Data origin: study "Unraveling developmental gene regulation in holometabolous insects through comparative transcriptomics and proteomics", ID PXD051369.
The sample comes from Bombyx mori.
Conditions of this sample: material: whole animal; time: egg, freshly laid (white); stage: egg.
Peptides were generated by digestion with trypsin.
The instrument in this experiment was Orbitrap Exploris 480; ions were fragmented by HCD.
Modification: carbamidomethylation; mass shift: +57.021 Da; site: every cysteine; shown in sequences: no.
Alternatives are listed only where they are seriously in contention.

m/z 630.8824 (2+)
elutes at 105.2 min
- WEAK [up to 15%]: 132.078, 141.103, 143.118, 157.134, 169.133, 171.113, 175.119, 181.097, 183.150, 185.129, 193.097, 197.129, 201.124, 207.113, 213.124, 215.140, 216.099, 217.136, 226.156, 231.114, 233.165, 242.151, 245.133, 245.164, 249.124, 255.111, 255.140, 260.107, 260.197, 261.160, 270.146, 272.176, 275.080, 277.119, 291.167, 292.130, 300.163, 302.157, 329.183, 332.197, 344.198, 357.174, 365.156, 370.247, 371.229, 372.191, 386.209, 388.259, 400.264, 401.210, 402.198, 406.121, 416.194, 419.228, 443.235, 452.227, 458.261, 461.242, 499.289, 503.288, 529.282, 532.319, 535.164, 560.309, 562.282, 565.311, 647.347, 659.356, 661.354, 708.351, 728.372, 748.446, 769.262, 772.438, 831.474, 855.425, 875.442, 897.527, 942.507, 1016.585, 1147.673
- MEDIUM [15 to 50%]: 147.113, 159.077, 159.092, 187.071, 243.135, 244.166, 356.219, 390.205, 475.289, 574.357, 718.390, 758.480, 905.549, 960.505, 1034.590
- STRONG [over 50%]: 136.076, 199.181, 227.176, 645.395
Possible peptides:
- ILEFIAVSQLK, probability 0.99
Modifications: none
Chemical formula: C60H101N13O16
Calculated mass: 1259.7489 Da
Backbone bonds with an ion: 10 of 10
Residues the ladder does not order: none
Identified fragments: 143.118 internal AV-CO, 147.113 y1, 157.134 internal IA-CO, 171.113 internal AV, 185.129 internal IA, 199.181 a2, 215.140 internal LE-CO, 216.099 internal SQ, 227.176 b2, 233.165 internal FI-CO, 242.151 internal QL, 243.135 internal LE, 249.124 internal EF-CO, 260.197 y2, 261.160 internal FI, 277.119 internal EF, 329.183 internal SQL, 332.197 internal FIA, 356.219 b3, 370.247 y3-H2O, 371.229 y3-NH3, 372.191 internal LEF-H2O, 388.259 y3, 390.205 internal LEF, 458.261 y4-NH3, 461.242 internal EFIA, 475.289 y4, 503.288 b4, 574.357 y5, 645.395 y6, 758.480 y7, 905.549 y8, 1016.585 y9-H2O, 1034.590 y9, 1147.673 y10